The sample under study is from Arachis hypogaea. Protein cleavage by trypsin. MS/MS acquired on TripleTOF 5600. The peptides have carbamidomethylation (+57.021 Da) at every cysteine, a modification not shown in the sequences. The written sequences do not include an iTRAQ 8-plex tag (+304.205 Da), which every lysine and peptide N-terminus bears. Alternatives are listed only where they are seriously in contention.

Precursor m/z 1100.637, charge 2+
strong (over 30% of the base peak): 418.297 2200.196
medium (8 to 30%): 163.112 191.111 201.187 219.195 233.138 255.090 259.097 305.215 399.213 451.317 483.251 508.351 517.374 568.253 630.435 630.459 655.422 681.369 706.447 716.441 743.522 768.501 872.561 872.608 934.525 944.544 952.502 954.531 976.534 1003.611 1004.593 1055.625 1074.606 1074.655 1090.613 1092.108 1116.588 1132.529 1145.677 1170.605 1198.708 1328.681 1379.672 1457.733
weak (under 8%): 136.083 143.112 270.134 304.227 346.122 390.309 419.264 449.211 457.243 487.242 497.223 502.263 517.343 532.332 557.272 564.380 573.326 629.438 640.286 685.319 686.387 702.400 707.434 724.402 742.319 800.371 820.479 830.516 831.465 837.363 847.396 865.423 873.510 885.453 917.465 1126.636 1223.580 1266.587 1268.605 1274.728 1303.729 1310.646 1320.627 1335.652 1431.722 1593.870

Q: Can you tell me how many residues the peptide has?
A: Residues: 15.

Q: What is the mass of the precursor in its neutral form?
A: Taking the proton mass 1.00728 off the m/z and then multiplying by 2 gives 2199.259 Da.

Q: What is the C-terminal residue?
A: Lysine, symbol K.

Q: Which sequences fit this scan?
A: LVLLEMAATGELFGK
Probability correct: 0.99

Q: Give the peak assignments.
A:
390.31,a1
418.30,b1
451.32,y1
517.37,b2
630.46,b3
743.52,b4
768.50,y4
872.56,b5
1003.61,b6
1074.66,b7
1126.64,y8
1145.68,b8
1457.73,y11

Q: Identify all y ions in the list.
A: y1, y4, y8 and y11.

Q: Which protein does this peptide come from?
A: Phosphotransferase (Ahy_B06g079825, A0A444YG84), residues 328 to 342.